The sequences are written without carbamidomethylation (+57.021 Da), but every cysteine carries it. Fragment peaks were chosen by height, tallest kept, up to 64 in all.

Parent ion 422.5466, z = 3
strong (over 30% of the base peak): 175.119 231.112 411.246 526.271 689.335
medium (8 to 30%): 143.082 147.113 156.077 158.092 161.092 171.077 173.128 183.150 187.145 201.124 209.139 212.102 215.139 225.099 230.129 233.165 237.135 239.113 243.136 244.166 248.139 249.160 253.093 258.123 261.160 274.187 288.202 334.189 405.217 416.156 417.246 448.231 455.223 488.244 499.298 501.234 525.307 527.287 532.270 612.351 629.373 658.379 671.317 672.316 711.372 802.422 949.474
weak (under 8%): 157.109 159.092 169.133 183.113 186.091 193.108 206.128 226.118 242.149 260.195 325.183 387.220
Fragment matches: 175.119 -> y1, 274.187 -> y2, 411.246 -> y3, 206.128 -> y3(2+), 526.271 -> y4, 689.335 -> y5, 802.422 -> y6, 157.109 -> y1-H2O, 158.092 -> y1-NH3, 671.317 -> y5-H2O, 672.316 -> y5-NH3, 171.077 -> b2-H2O, 161.092 -> a2, 209.139 -> int HV-CO, 225.099 -> int DH-CO, 233.165 -> int FL-CO, 237.135 -> int HV, 253.093 -> int DH, 261.160 -> int FL, 416.156 -> int YDH
Suggested sequence: STQFLYDHVR
Assignment confidence: near certain, 99%
Lower-ranked matches: none close
Formula: C57H84N16O17; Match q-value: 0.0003; Protein's organism: Madurella mycetomatis; Observed mass: 1264.618 Da

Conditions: Sample source (organism): Madurella mycetomatis. Experimental condition: strain: MM55; material: mycelia; treatment: iron limitation; time: 7 days; medium: iron-deplete yeast nitrogen base with glucose and glutamine, pH 6.5; extract: SDS lysate, FASP tryptic digest. The digest was prepared with trypsin. Instrument = Q Exactive; fragmentation = HCD.